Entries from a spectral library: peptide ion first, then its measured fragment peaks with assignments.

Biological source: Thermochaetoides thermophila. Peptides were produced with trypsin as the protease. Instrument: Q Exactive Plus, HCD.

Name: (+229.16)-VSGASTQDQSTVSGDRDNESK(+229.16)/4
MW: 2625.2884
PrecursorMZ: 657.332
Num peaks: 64
101.071 12 imm Q
110.071 7
153.065 7
171.076 11
173.470 26
175.119 10
216.097 6 internal QS
226.118 8
227.066 10
230.113 10 internal TQ
230.170 26 whole tag
244.093 17 internal QD
307.179 6
329.238 7 b1
348.696 13
357.211 12
357.703 13
376.275 15 y1
396.152 6
463.309 14 y2
470.240 8
473.293 25 b3
489.265 20 y6++
516.336 14 a4
529.766 10
544.329 64 b4
575.289 29 y8++
603.367 10 a5
610.294 9 y9-NH3++
613.350 24 b5-H2O
618.805 85 y9++
631.361 53 b5
638.122 6
652.377 7
659.333 7 y10-H2O++
668.340 53 y10++
704.414 11 a6
706.392 9 y4
714.400 17 b6-H2O
718.864 66 y11++
732.410 35 b6
744.369 17
748.425 7
748.929 10
753.376 6 y12-H2O++
753.879 8 y12-H2O++ iso1
762.379 100 y12++
809.392 6
817.401 12 y13-H2O++
817.898 24 y13-NH3++
826.409 25 y13++
842.454 8 b7-H2O
860.469 26 b7
866.411 9
874.917 7 y14-H2O++
883.921 35 y14++
895.404 10
897.909 6
907.424 8
939.444 9 y15-NH3++
947.493 7
961.471 13
975.499 27 b8
1082.497 9 b19++
ID confidence: secure, 99%

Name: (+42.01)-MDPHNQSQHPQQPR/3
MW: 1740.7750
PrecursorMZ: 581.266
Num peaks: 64
110.071 52 imm H
115.087 2
146.063 13 a1
166.061 8
173.468 11
174.058 14 b1
175.119 4 y1
207.124 7 internal PH-CO
226.118 5 internal PQ
235.119 20 internal PH
243.109 4 internal NQ
252.109 5 internal HN
255.145 5 y2-NH3
272.172 12 y2
289.085 2 b2
304.661 2 y5-NH3++
313.174 18 y5++
349.163 4 internal PHN
354.177 6 internal PQQ
380.167 2 internal HNQ
381.704 4 y6++
383.203 2 y3-NH3
400.230 8 y3
447.216 2
452.889 16 y11+++
456.217 4
477.223 4 internal PHNQ
485.240 10 y12+++
489.248 2 y8++
523.196 2 b4
528.290 14 y4
542.629 3
544.768 3 y9-NH3++
546.244 2
548.304 8
564.252 4 internal PHNQS
567.264 2
577.249 3
592.783 2
595.259 7
601.789 4 y10-NH3++
608.317 5 y5-NH3
610.300 15 y10++
625.342 100 y5
637.238 2 b5
670.318 3 y11-NH3++
674.301 5
675.292 3
678.830 13 y11++
684.317 3
692.311 8 internal PHNQSQ
727.358 7 y12++
732.318 3
762.401 18 y6
765.300 2 b6
801.373 2
829.372 4
834.318 3 b7-H2O
890.459 4 y7
962.383 2 b8-H2O
977.493 9 y8
980.393 3 b8
1105.549 5 y9
1219.593 8 y10
ID confidence: secure, 99%